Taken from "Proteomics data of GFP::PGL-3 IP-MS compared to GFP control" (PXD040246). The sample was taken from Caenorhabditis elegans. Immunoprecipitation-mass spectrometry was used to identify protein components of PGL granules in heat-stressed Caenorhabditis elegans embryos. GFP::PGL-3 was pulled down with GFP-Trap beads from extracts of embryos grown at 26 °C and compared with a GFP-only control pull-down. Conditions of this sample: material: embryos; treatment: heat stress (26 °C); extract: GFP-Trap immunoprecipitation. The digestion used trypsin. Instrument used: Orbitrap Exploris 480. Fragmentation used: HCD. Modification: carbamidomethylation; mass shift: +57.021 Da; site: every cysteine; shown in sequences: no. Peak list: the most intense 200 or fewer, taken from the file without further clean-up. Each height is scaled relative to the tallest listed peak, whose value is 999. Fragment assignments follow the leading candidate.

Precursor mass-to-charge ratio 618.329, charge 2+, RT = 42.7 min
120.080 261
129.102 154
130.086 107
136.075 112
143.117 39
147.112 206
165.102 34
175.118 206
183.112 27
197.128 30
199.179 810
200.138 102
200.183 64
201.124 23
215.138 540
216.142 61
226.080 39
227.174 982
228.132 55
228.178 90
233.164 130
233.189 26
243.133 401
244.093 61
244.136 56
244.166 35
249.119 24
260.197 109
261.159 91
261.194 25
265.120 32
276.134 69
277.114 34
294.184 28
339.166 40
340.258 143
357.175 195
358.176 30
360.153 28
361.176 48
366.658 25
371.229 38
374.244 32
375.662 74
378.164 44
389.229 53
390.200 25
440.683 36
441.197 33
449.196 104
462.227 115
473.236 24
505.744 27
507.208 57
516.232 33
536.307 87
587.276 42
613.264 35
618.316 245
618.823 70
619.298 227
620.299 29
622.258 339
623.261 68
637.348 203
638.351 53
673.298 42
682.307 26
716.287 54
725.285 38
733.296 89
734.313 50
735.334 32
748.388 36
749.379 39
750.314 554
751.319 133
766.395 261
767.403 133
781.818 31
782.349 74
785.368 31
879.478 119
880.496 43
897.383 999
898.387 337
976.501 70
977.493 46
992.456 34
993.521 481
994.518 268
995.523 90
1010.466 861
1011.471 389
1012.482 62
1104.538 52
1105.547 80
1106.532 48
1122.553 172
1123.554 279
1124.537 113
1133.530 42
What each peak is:
147.112  y1 +K
260.197  y2 +I
536.307  y4 +FE
637.348  y5 +T
766.395  y6 +E
879.478  y7 +L
993.521  y8 +N
1122.553  y9 +E
243.133  b2 +IE
357.175  b3 +N
129.102  y1-H2O
130.086  y1-NH3
371.229  y3-H2O
748.388  y6-H2O
976.501  y8-NH3
339.166  b3-H2O
215.138  a2
360.153  ETF-H2O internal
378.164  ETF internal
390.200  FEI internal
507.208  ETFE internal
120.080  F immonium
216.142  a2 13C
244.136  b2 13C
358.176  b3 13C
638.351  y5 13C
767.403  y6 13C
994.518  y8 13C
995.523  y8 13C2
Leading candidate: IENLETFEIK (99%)
Modified residues: none
Calculated mass: 1234.6445 Da
Explained intensity: 31%
Cleavages seen: 8 of 9
Neutral mass: 1234.643 Da